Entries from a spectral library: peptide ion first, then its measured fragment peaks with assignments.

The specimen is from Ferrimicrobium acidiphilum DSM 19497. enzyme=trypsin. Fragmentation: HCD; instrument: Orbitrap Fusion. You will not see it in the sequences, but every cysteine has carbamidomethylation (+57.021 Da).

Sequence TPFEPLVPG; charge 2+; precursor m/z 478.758
```
96.7524, 1%
106.5907, 1%
111.7811, 1%
120.0808, 2% [immonium F]
173.0921, 100% [y2]
183.1489, 2% [internal PL-CO]
199.1085, 2% [b2]
211.1450, 6% [internal PL]
217.1342, 2% [internal PF-CO]
239.0050, 2%
245.1290, 3% [internal PF]
294.1835, 2%
302.3650, 2%
310.2123, 4% [internal PLV]
346.1769, 6% [b3]
374.1731, 13% [internal PFE]
378.1806, 2%
393.2519, 3%
411.2620, 6%
447.2264, 3% [a4]
457.2152, 3% [b4-H2O]
471.2298, 2% [internal PFEP]
475.2216, 18% [b4]
529.2653, 3%
556.3094, 2%
572.2794, 3% [b5]
584.3167, 2%
657.3609, 4% [a6]
683.3783, 2% [internal PFEPLV]
685.3615, 14% [b6]
756.4313, 5% [a7]
766.4197, 5% [b7-H2O]
784.4325, 6% [b7]
```
ID confidence: 99%

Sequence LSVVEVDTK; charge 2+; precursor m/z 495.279
```
99.3727, 6%
115.0257, 6%
123.8804, 8%
129.1024, 11% [y1-H2O]
153.6658, 10%
171.1493, 11%
172.3737, 9%
173.1284, 52% [a2]
175.1190, 16%
194.8674, 9%
199.1422, 9%
201.1235, 48% [b2]
229.1208, 14% [internal VE]
230.6262, 9%
248.1606, 38% [y2]
273.1384, 43%
282.1809, 33% [b3-H2O]
363.1898, 30% [y3]
443.2163, 12% [internal VEVD]
448.2169, 27%
462.2584, 31% [y4]
545.2719, 40%
554.8507, 12%
587.2811, 31%
591.3028, 67% [y5]
602.2918, 45%
672.3701, 15%
673.3267, 59%
690.3689, 100% [y6]
700.3648, 94%
764.3607, 13%
771.4082, 14%
785.4572, 22%
789.4345, 84% [y7]
813.4465, 28%
876.4706, 94% [y8]
886.4572, 15%
941.5070, 13%
```
ID confidence: 99%

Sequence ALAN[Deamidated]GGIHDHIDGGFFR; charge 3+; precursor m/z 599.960
```
157.1330, 35% [a2]
169.1330, 2%
173.1280, 4%
173.3857, 10%
173.4045, 9%
175.1185, 2% [y1]
185.1280, 20% [b2]
187.1431, 5%
197.1281, 3%
199.1441, 2%
201.1230, 14%
215.1380, 3%
256.1667, 3% [b3]
261.1585, 2%
300.1922, 4%
401.2178, 2%
450.2697, 18%
476.5692, 2%
499.8021, 7%
514.9068, 3% [y14+++]
515.2437, 3% [y14+++ 13C]
523.2703, 2%
532.5855, 4%
538.5871, 10% [y15+++]
551.2538, 2%
576.9523, 2%
582.2952, 2%
583.2998, 10% [y5]
590.2948, 6%
591.7830, 2% [y10-H2O++]
595.2458, 2%
618.3634, 2%
657.8196, 2%
666.2827, 2%
677.3371, 3%
685.8350, 3% [y12++]
686.3338, 4% [y12++ 13C]
698.3257, 8% [y6]
703.4100, 9%
714.3448, 30% [y13++]
732.3112, 2%
734.8572, 2%
757.4305, 2%
762.8555, 3% [y14-H2O++]
763.3492, 6% [y14-NH3++]
771.8591, 49% [y14++]
773.4012, 2%
791.3962, 6%
798.3710, 12% [y15-H2O++]
803.3484, 2%
807.3775, 100% [y15++]
811.4076, 4% [y7]
863.9265, 3% [y16++]
899.5315, 37%
922.4648, 2%
923.4525, 2%
948.4666, 9% [y8]
998.5953, 6%
999.5663, 4%
1031.4594, 5%
1063.4976, 7% [y9]
1200.5470, 5% [y10]
1415.2266, 2%
1506.4852, 2%
```
ID confidence: 99%

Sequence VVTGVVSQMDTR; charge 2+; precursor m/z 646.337
```
120.3845, 3%
171.1490, 34% [a2]
199.1443, 25% [b2]
229.0133, 4%
258.1454, 13% [internal VTG]
264.1377, 6%
276.1673, 24% [y2]
282.1456, 6%
295.1513, 4%
300.1895, 6% [b3]
322.1804, 20%
329.2166, 7% [a4]
339.2029, 10% [b4-H2O]
357.2133, 18% [b4]
359.1457, 5%
441.2159, 7%
444.2316, 7%
456.2832, 14% [b5]
522.2338, 5% [y4]
546.2979, 13%
567.3129, 6%
576.3135, 18%
587.8019, 5% [y11-H2O++]
614.3428, 14%
617.8198, 7%
637.3373, 7% [parent-H2O++]
643.3552, 44%
650.2994, 10% [y5]
685.3115, 13%
686.3378, 5%
737.3272, 63% [y6]
757.3952, 23%
768.3649, 10%
784.3771, 47%
820.4464, 22%
836.3970, 86% [y7]
935.4509, 11% [y8]
990.5486, 24%
992.4857, 38% [y9]
1047.5111, 7%
1054.5750, 11%
1093.5331, 100% [y10]
1138.5916, 6%
1192.5940, 6% [y11]
```
ID confidence: 99%